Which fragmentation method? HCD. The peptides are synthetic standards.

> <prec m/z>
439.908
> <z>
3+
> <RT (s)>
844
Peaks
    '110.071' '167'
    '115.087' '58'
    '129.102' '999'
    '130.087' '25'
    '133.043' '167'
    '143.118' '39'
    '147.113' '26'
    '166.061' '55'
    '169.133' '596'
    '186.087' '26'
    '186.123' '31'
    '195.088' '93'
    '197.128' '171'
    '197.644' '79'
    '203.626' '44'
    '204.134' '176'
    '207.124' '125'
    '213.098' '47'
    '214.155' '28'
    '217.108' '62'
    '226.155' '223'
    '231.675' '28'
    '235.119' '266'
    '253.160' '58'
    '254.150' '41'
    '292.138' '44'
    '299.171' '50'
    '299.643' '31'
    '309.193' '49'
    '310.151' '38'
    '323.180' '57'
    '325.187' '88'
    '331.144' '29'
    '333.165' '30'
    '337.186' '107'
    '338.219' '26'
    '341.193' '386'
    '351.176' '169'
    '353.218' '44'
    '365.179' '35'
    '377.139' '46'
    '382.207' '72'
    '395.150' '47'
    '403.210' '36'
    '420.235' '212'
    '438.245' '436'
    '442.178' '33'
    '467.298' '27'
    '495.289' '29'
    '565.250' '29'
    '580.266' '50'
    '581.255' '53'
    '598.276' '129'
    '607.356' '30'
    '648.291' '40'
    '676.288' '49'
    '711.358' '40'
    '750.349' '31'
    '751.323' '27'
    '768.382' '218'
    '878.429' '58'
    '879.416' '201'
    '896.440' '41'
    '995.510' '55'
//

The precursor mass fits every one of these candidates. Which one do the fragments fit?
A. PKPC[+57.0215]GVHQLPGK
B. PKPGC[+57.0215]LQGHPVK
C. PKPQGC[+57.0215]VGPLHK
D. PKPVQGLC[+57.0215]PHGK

The peptide is PKPVQGLC[+57.0215]PHGK (D).

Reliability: high
Peak assignments:
m/z 110.071: Imm-H
m/z 129.102: y1-H2O
m/z 130.087: y1-NH3
m/z 133.043: Imm-C(cam)
m/z 147.113: y1
m/z 186.123: y2-H2O
m/z 204.134: y2
m/z 226.155: b2
m/z 292.138: PHG internal
m/z 299.171: QGL internal
m/z 299.643: y5²⁺
m/z 323.180: y3-H2O
m/z 325.187: PVQ internal
m/z 331.144: GLC[+57.0215] internal
m/z 341.193: y3
m/z 382.207: PVQG internal
m/z 395.150: C[+57.0215]PH internal
m/z 420.235: y4-H2O
m/z 438.245: y4
m/z 495.289: PVQGL internal
m/z 581.255: y5-NH3
m/z 598.276: y5
m/z 607.356: b6
m/z 711.358: y6
m/z 768.382: y7
m/z 879.416: y8-NH3
m/z 896.440: y8
m/z 995.510: y9